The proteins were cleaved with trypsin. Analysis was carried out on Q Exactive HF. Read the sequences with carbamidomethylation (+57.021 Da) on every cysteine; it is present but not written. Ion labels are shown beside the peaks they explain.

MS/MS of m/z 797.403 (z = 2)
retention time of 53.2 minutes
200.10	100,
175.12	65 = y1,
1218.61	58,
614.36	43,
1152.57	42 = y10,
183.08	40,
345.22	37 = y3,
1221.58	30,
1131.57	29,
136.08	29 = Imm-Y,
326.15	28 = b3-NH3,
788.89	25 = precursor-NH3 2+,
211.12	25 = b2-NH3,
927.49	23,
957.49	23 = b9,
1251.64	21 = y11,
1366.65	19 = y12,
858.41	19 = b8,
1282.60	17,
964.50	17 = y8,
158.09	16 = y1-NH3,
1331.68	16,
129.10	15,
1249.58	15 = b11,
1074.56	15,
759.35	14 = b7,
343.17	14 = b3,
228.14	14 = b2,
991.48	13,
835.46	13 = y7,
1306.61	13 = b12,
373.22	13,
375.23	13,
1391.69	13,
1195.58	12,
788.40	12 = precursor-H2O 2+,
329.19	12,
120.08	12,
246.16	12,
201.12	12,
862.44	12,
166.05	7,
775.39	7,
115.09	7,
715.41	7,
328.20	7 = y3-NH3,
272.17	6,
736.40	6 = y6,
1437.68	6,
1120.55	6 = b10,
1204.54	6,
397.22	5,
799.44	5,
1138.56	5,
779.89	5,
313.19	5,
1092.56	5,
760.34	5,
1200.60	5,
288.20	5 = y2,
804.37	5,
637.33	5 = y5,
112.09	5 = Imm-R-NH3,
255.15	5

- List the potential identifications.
  ARDVGMEVVYEGIR
How sure: 99%